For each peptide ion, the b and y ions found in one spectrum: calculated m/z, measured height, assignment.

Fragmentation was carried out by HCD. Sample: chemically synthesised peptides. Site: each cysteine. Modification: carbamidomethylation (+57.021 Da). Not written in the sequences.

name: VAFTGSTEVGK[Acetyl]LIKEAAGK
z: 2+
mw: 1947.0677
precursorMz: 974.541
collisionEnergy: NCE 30
masses: [147.113, 171.113, 204.134, 275.171, 318.181, 346.208, 419.229, 475.251, 476.250, 603.346, 693.404, 716.430, 737.419, 765.430, 793.373, 815.954, 829.514, 889.488, 892.441, 925.007, 999.620, 1056.641, 1155.710, 1284.752, 1345.736, 1385.800, 1472.832, 1473.831, 1529.853, 1602.874, 1630.901]
heights: [6, 25, 37, 37, 26, 37, 7, 28, 6, 62, 5, 35, 18, 31, 18, 55, 40, 69, 19, 20, 16, 100, 45, 30, 7, 25, 17, 14, 32, 4, 17]
ion: ["y1", "b2", "y2", "y3", "b3", "y4", "b4", "y5", "b5", "y6", "y13^2", "y7", "b14^2", "y15^2", "b8", "y16^2", "y8", "y17^2", "b9", "y18^2", "y9", "y10", "y11", "y12", "b13", "y13", "y14", "b14", "y15", "b15", "y16"]

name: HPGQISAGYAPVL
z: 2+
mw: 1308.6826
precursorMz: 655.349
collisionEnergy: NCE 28
masses: [132.102, 231.170, 235.119, 328.223, 374.690, 399.260, 456.222, 491.741, 533.283, 540.267, 589.801, 691.352, 748.374, 911.437, 982.474, 1178.595]
heights: [2, 3, 5, 77, 3, 11, 8, 23, 3, 27, 4, 3, 10, 19, 100, 3]
ion: ["y1", "y2", "b2", "y3", "b8^2", "y4", "b9^2", "b10^2", "b5", "b11^2", "b12^2", "b7", "b8", "b9", "b10", "b12"]

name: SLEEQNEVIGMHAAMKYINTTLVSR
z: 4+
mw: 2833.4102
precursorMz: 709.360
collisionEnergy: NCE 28
masses: [175.119, 201.123, 330.166, 361.219, 459.209, 474.303, 575.351, 598.311, 636.006, 669.029, 676.399, 698.884, 734.403, 750.057, 790.442, 792.744, 802.932, 825.407, 835.758, 858.429, 868.453, 878.772, 896.964, 903.526, 953.505, 1003.040, 1066.589, 1067.561, 1124.583, 1194.684, 1325.725]
heights: [17, 100, 25, 12, 12, 12, 17, 29, 29, 12, 21, 8, 29, 21, 42, 17, 25, 8, 17, 8, 8, 33, 75, 25, 71, 42, 25, 33, 29, 8, 8]
ion: ["y1", "b2", "b3", "y3", "b4", "y4", "y5", "y16^3", "y17^3", "y18^3", "y6", "y12^2", "y13^2", "y20^3", "y7", "y21^3", "y14^2", "b22^3", "y22^3", "b23^3", "y15^2", "y23^3", "y16^2", "y8", "y17^2", "y18^2", "y9", "y19^2", "y20^2", "y10", "y11"]

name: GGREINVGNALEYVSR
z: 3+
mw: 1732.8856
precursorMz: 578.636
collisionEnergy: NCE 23
masses: [175.119, 262.151, 262.645, 314.164, 361.219, 363.698, 383.708, 392.209, 400.194, 419.227, 449.230, 484.749, 504.759, 513.278, 524.283, 541.291, 554.293, 605.812, 627.321, 653.325, 687.344, 726.389, 766.409, 783.411, 837.446, 897.454, 951.489, 968.491, 1008.511, 1081.575, 1210.617]
heights: [3, 11, 1, 4, 14, 6, 13, 7, 1, 3, 19, 68, 2, 4, 55, 11, 3, 7, 16, 100, 3, 13, 55, 14, 17, 8, 16, 22, 11, 3, 1]
ion: ["y1", "y2", "y4^2", "b6^2", "y3", "b7^2", "y6^2", "b8^2", "b4", "y7^2", "b9^2", "b10^2", "y9^2", "b5", "y4", "b11^2", "y10^2", "b12^2", "b6", "y5", "b13^2", "b7", "y6", "b8", "y7", "b9", "y8", "b10", "y9", "b11", "b12"]

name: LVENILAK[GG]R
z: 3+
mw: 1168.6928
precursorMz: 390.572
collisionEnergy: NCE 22
masses: [175.119, 213.160, 244.651, 301.193, 342.202, 357.735, 414.756, 417.257, 456.245, 479.277, 488.294, 528.812, 569.329, 601.378, 682.413, 714.462, 828.505]
heights: [5, 15, 4, 8, 3, 2, 2, 17, 23, 13, 100, 13, 31, 40, 1, 7, 5]
ion: ["y1", "b2", "y3^2", "y4^2", "b3", "y5^2", "y6^2", "y2", "b4", "y7^2", "y3", "y8^2", "b5", "y4", "b6", "y5", "y6"]

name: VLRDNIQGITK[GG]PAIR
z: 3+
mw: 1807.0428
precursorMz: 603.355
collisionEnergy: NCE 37
masses: [175.119, 213.160, 228.650, 288.203, 299.669, 349.719, 356.211, 359.240, 369.261, 400.243, 456.293, 484.288, 598.331, 698.431, 711.415, 798.452, 799.478, 839.473, 896.495, 912.562, 969.584, 1009.579, 1097.643, 1110.627]
heights: [24, 2, 5, 5, 2, 5, 2, 5, 2, 3, 100, 6, 57, 20, 23, 4, 67, 11, 38, 9, 40, 4, 8, 6]
ion: ["y1", "b2", "y4^2", "y2", "b5^2", "y5^2", "b6^2", "y3", "b3", "y6^2", "y4", "b4", "b5", "y5", "b6", "y13^2", "y6", "b7", "b8", "y7", "y8", "b9", "y9", "b10"]

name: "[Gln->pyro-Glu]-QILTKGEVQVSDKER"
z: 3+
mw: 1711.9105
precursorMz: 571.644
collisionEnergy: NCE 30
masses: [175.119, 216.632, 225.123, 274.145, 304.162, 317.661, 338.207, 367.196, 377.211, 426.745, 431.225, 432.257, 439.255, 480.759, 490.774, 545.280, 547.283, 567.350, 573.791, 583.824, 624.372, 634.315, 637.839, 688.362, 733.384, 744.904, 753.414, 769.907, 852.483, 861.442, 960.511, 980.541, 1079.609, 1146.575, 1281.668]
heights: [11, 10, 5, 2, 4, 24, 13, 21, 3, 7, 10, 18, 15, 10, 5, 2, 23, 2, 50, 1, 2, 100, 34, 35, 53, 8, 34, 3, 23, 10, 2, 14, 1, 3, 2]
ion: ["y1", "y3^2", "b2", "y4^2", "y2", "y5^2", "b3", "y6^2", "b7^2", "b8^2", "y7^2", "y3", "b4", "y8^2", "b9^2", "y9^2", "y4", "b5", "y10^2", "b11^2", "b6", "y5", "y11^2", "y12^2", "y6", "y13^2", "b7", "b14^2", "b8", "y7", "y8", "b9", "b10", "y10", "b12"]

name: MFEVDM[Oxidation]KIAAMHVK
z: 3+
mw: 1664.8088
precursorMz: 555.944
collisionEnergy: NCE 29
masses: [147.113, 246.181, 279.116, 383.240, 408.159, 514.281, 522.788, 580.302, 585.318, 629.836, 656.355, 694.357, 767.891, 769.439, 897.534]
heights: [22, 14, 32, 11, 10, 5, 22, 26, 14, 34, 48, 84, 100, 18, 5]
ion: ["y1", "y2", "b2", "y3", "b3", "y4", "y9^2", "y10^2", "y5", "y11^2", "y6", "y12^2", "y13^2", "y7", "y8"]

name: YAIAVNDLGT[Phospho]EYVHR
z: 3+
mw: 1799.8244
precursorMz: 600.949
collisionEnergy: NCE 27
masses: [175.119, 235.108, 312.178, 348.192, 411.246, 419.229, 518.297, 527.740, 574.310, 642.274, 691.809, 703.352, 727.327, 783.869, 819.388, 941.388, 1054.472]
heights: [10, 78, 18, 14, 7, 10, 5, 8, 15, 35, 45, 12, 100, 91, 33, 22, 9]
ion: ["y1", "b2", "y2", "b3", "y3", "b4", "b5", "y8^2", "y4", "y10^2", "y11^2", "y5", "y12^2", "y13^2", "y14^2", "y7", "y8"]

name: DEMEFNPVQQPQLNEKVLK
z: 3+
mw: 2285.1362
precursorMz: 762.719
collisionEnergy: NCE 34
masses: [147.113, 245.077, 260.197, 359.265, 376.117, 487.360, 505.160, 534.824, 616.403, 652.228, 662.883, 712.417, 730.446, 760.943, 817.965, 843.530, 891.499, 956.020, 971.588, 1021.541, 1068.641, 1196.700, 1324.758]
heights: [23, 100, 17, 6, 20, 8, 14, 12, 4, 2, 4, 3, 8, 30, 5, 6, 2, 2, 4, 5, 57, 4, 6]
ion: ["y1", "b2", "y2", "y3", "b3", "y4", "b4", "y9^2", "y5", "b5", "y11^2", "y12^2", "y6", "y13^2", "y14^2", "y7", "y15^2", "y16^2", "y8", "y17^2", "y9", "y10", "y11"]

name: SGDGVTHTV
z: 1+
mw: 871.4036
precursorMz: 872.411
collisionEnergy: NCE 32
masses: [219.134, 317.109, 356.193, 457.241, 517.225, 613.330, 654.284, 755.332]
heights: [11, 17, 100, 60, 23, 29, 64, 70]
ion: ["y2", "b4", "y3", "y4", "b6", "y6", "b7", "b8"]